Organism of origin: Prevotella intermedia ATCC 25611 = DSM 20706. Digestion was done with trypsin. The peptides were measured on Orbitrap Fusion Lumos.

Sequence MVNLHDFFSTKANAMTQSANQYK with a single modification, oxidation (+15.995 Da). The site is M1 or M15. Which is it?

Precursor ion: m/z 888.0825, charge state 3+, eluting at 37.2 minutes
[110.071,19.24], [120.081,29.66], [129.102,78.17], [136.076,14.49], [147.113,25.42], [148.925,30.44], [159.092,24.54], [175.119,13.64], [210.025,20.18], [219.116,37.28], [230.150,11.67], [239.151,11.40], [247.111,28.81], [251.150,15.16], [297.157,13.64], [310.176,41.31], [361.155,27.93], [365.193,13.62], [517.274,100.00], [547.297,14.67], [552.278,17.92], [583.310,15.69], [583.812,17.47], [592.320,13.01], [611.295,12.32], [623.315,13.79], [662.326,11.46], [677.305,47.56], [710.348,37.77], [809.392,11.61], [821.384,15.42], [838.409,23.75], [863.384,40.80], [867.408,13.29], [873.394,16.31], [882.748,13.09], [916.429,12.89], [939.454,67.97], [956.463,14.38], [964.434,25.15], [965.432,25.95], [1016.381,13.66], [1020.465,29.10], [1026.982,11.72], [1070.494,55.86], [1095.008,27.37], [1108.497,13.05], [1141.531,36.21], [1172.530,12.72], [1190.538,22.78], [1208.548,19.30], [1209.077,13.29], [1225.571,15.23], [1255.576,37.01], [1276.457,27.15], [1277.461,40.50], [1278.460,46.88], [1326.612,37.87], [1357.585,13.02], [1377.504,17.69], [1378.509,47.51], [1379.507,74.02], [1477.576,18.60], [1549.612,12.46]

M1 is the modified position, so the peptide reads M(+15.99)VNLHDFFSTKANAMTQSANQYK. M1 accounts for y9 at 1070.494, y11 at 1255.576 and y12 at 1326.612, which M15 cannot do.

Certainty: confident
Annotated peaks: y1 = 147.113, y2 = 310.176, y4 = 552.278, y5 = 623.315, y6 = 710.348, y7 = 838.409, y8 = 939.454, y9 = 1070.494, y10 = 1141.531, y11 = 1255.576, y12 = 1326.612, y19^2 = 1095.008, b2 = 247.111, b3 = 361.155, b5 = 611.295, b7 = 873.394, b8 = 1020.465, b10 = 1208.548, y1-H2O = 129.102, y7-NH3 = 821.384, b3-CH4SO = 297.157, b5-CH4SO = 547.297, b6-CH4SO = 662.326, b7-CH4SO = 809.392, b8-CH4SO = 956.463, b10-H2O = 1190.538, a2 = 219.116, internal-TK = 230.150, internal-LH = 251.150, internal-NLH = 365.193, H immonium = 110.071, F immonium = 120.081, Y immonium = 136.076